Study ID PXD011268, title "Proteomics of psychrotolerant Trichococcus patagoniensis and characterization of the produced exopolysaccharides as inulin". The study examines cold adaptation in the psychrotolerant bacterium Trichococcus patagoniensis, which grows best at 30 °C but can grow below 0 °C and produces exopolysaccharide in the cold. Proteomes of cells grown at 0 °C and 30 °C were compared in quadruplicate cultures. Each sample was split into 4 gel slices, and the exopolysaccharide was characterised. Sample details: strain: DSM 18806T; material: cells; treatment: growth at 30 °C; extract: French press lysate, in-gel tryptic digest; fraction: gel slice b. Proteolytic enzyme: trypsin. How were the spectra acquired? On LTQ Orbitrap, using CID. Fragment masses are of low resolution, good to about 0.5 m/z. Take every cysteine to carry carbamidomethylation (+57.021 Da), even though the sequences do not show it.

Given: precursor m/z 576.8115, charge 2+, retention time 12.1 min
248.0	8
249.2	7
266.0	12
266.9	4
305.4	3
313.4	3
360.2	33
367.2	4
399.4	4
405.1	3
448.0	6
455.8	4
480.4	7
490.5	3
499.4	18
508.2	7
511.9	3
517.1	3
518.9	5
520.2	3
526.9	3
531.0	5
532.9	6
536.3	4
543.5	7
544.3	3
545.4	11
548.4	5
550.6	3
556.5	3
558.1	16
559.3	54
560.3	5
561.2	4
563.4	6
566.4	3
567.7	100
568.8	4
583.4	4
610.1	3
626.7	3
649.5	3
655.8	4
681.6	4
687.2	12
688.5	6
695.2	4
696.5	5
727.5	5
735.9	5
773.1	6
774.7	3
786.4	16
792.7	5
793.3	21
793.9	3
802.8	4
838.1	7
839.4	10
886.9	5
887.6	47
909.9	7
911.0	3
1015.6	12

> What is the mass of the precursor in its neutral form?
Computed: 1151.608 Da. Method: (m/z − 1.00728) × 2.

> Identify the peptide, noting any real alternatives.
1. HQTVIVDGQR, 0.99

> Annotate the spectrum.
p-H2O++ = 567.7, y(8) = 887.6, y(3) = 360.2, b(7) = 793.3, y(9)-H2O++ = 499.4, y(7) = 786.4, y(6) = 687.2, y(9) = 1015.6, b(2) = 266.0, b(2)-H2O = 248.0, b(3) = 367.2

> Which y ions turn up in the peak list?
y3, y6, y7, y8 and y9.

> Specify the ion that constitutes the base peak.
That peak, m/z 567.7, is p-H2O++: the whole peptide after loss of water.

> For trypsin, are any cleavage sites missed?
Zero missed sites.

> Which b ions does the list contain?
b2, b3 and b7.